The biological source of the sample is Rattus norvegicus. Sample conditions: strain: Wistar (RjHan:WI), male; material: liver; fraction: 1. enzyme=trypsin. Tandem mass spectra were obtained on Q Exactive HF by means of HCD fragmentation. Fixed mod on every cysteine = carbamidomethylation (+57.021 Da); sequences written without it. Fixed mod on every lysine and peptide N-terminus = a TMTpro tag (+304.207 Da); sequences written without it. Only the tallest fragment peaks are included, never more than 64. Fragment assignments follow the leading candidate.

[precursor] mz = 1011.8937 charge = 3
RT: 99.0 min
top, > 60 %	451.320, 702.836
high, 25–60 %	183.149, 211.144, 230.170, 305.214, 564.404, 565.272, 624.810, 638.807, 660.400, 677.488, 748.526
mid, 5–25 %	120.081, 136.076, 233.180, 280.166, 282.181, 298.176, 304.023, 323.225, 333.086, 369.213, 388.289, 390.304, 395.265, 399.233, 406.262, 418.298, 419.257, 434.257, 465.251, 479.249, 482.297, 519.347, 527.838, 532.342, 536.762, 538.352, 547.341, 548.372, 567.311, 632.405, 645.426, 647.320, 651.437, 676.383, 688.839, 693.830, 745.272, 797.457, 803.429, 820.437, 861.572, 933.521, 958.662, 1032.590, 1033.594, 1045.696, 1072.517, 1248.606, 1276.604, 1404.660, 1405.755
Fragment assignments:
451.320  y1
564.404  y2
677.488  y3
748.526  y4
958.662  y6
1045.696  y7
419.257  b1
532.342  b2
660.400  b3
797.457  b4
399.233  b4^2
479.249  b5^2
1072.517  b6
536.762  b6^2
565.272  b7^2
1276.604  b8
638.807  b8^2
1404.660  b9
702.836  b9^2
693.830  b9-H2O^2
632.405  a3
1248.606  a8
183.149  PI-CO internal
211.144  PI internal
280.166  PIS-H2O internal
282.181  PLA internal
298.176  PIS internal
333.086  CDG internal
369.213  SPLA internal
395.265  PLAL internal
120.081  imm. F
305.214  tag ion
Putative peptide: NLQHCDGFQPISTSVSPLALIK
Chance of being right: 0.99
Mods: only the fixed ones
Chemical formula: C123[13C]14H223N31[15N]4O39S
Calculated monoisotopic mass: 3032.6614 Da
Error: -0.7 ppm
Intensity explained: 63%
Bonds covered: 15 of 21
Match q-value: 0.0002
Observed mass: 3032.659 Da
Order not shown by the fragments: P10-V15, P17-L18